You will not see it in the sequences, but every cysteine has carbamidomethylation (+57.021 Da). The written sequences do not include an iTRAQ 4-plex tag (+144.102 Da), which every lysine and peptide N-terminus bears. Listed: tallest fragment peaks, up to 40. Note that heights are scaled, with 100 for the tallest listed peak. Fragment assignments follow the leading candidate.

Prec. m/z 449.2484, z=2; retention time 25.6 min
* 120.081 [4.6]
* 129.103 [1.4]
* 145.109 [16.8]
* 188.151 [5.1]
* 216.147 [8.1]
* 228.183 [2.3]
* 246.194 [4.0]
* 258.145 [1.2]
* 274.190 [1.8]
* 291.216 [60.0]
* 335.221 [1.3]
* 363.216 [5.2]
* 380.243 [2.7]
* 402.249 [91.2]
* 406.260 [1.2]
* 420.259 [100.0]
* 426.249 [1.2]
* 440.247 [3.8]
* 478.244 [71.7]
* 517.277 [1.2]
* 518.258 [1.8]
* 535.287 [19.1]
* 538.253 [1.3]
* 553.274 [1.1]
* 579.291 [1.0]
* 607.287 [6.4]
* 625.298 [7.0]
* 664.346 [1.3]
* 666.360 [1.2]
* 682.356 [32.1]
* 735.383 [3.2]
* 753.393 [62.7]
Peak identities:
553.274  y5
666.360  b5
440.247  prec-H2O^2+
145.109  whole tag
Call: SLYASGR
Chance of being right: 50%
Precursor neutral mass: 896.482 Da

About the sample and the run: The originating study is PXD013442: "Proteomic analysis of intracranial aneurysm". Taxon: Homo sapiens. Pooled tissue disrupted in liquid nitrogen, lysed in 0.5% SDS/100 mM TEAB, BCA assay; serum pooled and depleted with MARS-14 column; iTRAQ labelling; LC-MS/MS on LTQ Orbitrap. Recorded for this sample: material: brain vessel tissue; groups in itraq mix: control and three intracranial aneurysm subgroups (pooled). The digesting enzyme was trypsin. Run on LTQ Orbitrap, fragmented with HCD.